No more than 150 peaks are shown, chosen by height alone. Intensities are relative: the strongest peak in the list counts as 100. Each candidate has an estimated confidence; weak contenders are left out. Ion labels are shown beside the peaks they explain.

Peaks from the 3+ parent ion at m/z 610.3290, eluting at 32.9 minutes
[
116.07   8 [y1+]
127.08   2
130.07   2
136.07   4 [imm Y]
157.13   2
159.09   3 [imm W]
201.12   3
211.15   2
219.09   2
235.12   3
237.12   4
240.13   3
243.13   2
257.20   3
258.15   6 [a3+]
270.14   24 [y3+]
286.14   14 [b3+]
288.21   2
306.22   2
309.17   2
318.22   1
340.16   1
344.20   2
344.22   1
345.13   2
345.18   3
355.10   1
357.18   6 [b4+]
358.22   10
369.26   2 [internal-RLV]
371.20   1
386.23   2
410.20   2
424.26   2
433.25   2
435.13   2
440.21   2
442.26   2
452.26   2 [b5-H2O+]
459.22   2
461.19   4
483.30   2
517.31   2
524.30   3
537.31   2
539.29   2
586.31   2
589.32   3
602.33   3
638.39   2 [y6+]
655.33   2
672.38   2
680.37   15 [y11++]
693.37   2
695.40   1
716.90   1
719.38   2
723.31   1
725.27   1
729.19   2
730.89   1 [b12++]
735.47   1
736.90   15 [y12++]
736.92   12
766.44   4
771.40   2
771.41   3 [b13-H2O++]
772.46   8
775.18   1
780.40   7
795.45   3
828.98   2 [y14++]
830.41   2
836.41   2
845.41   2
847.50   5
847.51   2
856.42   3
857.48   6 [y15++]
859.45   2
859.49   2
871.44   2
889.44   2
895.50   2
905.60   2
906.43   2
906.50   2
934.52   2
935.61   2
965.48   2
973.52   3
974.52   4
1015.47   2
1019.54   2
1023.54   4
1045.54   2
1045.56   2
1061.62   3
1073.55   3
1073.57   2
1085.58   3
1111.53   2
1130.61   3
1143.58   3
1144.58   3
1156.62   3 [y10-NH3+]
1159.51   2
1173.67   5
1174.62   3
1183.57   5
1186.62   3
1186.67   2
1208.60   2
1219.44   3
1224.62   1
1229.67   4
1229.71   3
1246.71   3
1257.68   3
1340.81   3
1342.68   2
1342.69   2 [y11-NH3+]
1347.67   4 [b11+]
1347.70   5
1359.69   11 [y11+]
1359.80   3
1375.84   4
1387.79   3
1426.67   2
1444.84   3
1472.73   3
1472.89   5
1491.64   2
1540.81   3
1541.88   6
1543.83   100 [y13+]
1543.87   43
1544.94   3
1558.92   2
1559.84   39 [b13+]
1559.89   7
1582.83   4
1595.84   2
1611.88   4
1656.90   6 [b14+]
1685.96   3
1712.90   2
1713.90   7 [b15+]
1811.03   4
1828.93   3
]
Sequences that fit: {"DGIALWYTRDRLVPGP": "secure"}
Modified residues: none
Formula: C84H129N23O23
Calculated mass: 1827.9632 Da
Precursor error: +1.1 ppm
Bonds covered: 11 of 15
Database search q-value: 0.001
Protein's organism: Homo sapiens
Order not fixed by the main ion series: W6-D10

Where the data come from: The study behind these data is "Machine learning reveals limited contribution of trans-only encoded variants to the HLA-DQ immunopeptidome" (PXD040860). Species of origin: Homo sapiens. No protease digestion was performed before the peptides were measured. Acquisition instrument: TripleTOF 5600.